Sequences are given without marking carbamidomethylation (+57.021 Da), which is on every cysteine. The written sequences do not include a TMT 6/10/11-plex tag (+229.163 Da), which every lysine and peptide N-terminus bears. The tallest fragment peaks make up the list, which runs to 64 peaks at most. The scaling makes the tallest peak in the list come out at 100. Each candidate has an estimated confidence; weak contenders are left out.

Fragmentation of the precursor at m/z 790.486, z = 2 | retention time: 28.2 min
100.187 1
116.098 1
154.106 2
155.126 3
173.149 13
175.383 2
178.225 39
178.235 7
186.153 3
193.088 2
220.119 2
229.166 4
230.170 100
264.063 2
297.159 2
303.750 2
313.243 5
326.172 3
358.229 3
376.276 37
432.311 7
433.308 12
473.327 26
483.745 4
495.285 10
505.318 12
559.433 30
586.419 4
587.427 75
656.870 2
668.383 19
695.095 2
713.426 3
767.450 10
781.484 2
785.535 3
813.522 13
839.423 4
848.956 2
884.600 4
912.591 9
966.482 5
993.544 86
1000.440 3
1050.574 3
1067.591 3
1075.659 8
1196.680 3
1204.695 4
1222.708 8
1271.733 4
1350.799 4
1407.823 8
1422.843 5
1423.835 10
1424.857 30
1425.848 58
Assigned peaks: {"376.276": "y1", "505.318": "y2", "668.383": "y3", "767.450": "y4", "993.544": "y6", "587.427": "b1", "813.522": "b3", "912.591": "b4", "1075.659": "b5", "1204.695": "b6", "559.433": "a1", "785.535": "a3", "884.600": "a4", "781.484": "precursor-H2O++", "326.172": "PEV internal", "230.170": "whole tag"}
Call: KPEVYEK, probability 95%
PTMs: only the fixed ones | Molecular formula: C65[13C]12H125N12[15N]3O19 | Monoisotopic mass: 1578.9590 Da | Explained intensity: 57% | Cleavages seen: 5 of 6 | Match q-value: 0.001 | Neutral mass: 1578.957 Da

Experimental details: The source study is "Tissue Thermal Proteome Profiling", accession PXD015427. This one is from Rattus norvegicus. For digestion, trypsin was used. How were the spectra acquired? On Q Exactive, using HCD.